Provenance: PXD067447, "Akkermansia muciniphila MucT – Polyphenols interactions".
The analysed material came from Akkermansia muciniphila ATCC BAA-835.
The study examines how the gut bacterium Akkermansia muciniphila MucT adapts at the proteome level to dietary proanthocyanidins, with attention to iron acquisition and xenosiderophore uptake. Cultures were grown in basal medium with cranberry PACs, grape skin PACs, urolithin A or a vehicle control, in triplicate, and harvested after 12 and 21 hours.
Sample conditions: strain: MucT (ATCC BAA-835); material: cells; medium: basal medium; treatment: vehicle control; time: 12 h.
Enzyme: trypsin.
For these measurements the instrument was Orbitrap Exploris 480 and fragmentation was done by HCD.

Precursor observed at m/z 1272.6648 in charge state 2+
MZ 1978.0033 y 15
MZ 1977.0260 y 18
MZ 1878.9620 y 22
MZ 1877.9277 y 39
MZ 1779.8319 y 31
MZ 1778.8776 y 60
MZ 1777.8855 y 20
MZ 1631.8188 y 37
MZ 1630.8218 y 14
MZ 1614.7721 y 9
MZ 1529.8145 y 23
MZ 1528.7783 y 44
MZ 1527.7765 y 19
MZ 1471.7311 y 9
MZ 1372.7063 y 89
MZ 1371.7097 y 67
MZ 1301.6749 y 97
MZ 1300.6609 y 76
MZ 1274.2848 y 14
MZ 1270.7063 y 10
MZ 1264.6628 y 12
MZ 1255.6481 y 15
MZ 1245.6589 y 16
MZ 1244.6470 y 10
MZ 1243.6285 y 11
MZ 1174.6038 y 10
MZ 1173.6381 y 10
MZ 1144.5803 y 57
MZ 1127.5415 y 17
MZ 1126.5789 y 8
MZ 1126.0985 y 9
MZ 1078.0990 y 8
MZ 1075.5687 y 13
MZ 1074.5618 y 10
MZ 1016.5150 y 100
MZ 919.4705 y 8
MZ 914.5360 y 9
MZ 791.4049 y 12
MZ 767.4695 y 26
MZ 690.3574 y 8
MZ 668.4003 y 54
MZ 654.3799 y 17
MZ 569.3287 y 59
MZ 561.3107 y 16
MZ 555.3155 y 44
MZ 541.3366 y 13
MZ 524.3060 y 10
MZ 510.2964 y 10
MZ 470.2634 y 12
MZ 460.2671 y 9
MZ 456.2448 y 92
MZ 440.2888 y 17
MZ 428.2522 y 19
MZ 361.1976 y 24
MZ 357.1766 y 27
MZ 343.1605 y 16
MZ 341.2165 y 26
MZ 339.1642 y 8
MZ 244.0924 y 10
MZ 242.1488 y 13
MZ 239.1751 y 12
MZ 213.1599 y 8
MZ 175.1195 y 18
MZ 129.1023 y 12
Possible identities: {"VLDGAIVVFCGVAGVQPQTETVWR": "99%"}
Mods: none; Chemical formula: C115H182N30O33S; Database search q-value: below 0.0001; Protein match: Elongation factor G (fusA, B2UMU2); Position in protein: 119-142; Organism: Akkermansia muciniphila
Explained peaks: 175.1195 = y1; 213.1599 = b2; 242.1488 = internal-GAI; 244.0924 = internal-DGA; 341.2165 = internal-GAIV; 357.1766 = internal-LDGA; 361.1976 = y2; 428.2522 = a5; 456.2448 = b5; 460.2671 = y3; 541.3366 = a6; 561.3107 = y4; 569.3287 = b6; 668.4003 = b7; 690.3574 = y5; 767.4695 = b8; 791.4049 = y6; 914.5360 = b9; 919.4705 = y7; 1016.5150 = y8; 1074.5618 = b11; 1075.5687 = b11 isotope; 1126.5789 = y9-H2O; 1127.5415 = y9-NH3; 1144.5803 = y9; 1173.6381 = b12; 1243.6285 = y10; 1244.6470 = b13; 1300.6609 = y11; 1301.6749 = b14; 1371.7097 = y12; 1372.7063 = y12 isotope; 1527.7765 = y14; 1630.8218 = y15; 1777.8855 = y16